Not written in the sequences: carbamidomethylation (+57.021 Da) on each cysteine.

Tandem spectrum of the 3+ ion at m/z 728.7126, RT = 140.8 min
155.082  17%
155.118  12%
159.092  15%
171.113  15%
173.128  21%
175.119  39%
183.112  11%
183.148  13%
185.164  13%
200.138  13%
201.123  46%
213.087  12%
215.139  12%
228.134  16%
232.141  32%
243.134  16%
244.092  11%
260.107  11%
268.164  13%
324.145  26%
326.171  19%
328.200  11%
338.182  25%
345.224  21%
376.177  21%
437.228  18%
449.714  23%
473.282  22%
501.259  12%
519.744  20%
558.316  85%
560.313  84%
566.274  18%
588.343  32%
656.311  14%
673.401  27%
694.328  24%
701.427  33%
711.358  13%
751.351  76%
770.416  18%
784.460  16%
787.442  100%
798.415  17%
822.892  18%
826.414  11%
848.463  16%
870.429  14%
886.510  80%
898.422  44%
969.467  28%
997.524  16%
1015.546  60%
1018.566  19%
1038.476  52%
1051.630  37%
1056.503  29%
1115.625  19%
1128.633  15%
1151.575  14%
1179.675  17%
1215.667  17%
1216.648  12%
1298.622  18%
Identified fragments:
159.092: imm. W
171.113: int. LG
173.128: int. SL-CO
175.119: y1
183.112: int. SL-H2O
200.138: int. NL-CO
201.123: int. SL
215.139: int. IE-CO
228.134: int. NL
232.141: y2
243.134: int. IE
324.145: b2
328.200: y3-NH3
345.224: y3
376.177: b6^2
437.228: b3
449.714: b7^2
473.282: y4
519.744: b9-H2O^2
560.313: y5
566.274: b4
673.401: y6
694.328: b5
751.351: b6
770.416: y7-NH3
787.442: y7
870.429: a7
886.510: y8
898.422: b7
969.467: b8
1015.546: y9
1038.476: b9-H2O
1056.503: b9
1128.633: y10
1151.575: b10-H2O
1215.667: y11
1298.622: b11
Interpretation: HWIEQGFASLEVNLSQLGR 0.99
Chemical formula: C98H150N28O29; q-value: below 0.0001; Protein: Maleylacetoacetate isomerase (maiA, Q1LRR0); Protein positions: 135-153; Organism: Cupriavidus metallidurans; Measured neutral mass: 2183.116 Da
Another precursor seems to contribute: ETLMQAVAVGAPGLM[Oxidation]ISGIGVR, charge 3, m/z 729.40; its peaks: y6 588.343, y7 701.427, y8 848.463, y10 1018.566, y11 1115.625

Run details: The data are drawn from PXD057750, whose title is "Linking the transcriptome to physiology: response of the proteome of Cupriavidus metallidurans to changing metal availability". Sample source (organism): Cupriavidus metallidurans CH34. Sample conditions: medium: Tris-buffered mineral salt medium with sodium gluconate. Protease for the digest: trypsin. Recorded with HCD fragmentation (instrument: Orbitrap Exploris 480).